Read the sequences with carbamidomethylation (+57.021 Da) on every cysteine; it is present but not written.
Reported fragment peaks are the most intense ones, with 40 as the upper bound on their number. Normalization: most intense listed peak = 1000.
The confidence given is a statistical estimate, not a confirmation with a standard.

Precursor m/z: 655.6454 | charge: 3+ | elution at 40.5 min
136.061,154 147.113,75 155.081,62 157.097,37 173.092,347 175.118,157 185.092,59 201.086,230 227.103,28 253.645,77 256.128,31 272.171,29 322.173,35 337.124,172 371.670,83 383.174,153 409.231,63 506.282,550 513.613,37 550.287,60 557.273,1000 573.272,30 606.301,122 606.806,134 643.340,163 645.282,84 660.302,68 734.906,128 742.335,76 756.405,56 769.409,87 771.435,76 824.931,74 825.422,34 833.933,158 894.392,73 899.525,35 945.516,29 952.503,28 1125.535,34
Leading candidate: AEES(+79.97)PTEELKKHPPHR
How sure: 99%
Elemental formula: C81H130N25O30P
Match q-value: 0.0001
Order not shown by the fragments: A1-E2, E3-S4, P5-L9, P14-H15
Assigned peaks: {"175.12": "y_1", "409.23": "y_3", "506.28": "y_4", "253.65": "y_4^2", "643.34": "y_5", "322.17": "y_5^2", "771.44": "y_6", "899.53": "y_7", "734.91": "y_12^2", "201.09": "b_2", "769.41": "y_13-H3PO4^2", "833.93": "y_14-H3PO4^2", "173.09": "a_2"}

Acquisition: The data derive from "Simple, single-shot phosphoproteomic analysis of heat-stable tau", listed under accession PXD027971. Species listed for the study: Macaca mulatta and Rattus norvegicus. The sample: material: dorsolateral prefrontal cortex; time: 7 years of age; age group: young; extract: heat-stable fraction, TiO2 phosphopeptide enrichment. Protease for the digest: trypsin. Analysis was carried out on Q Exactive.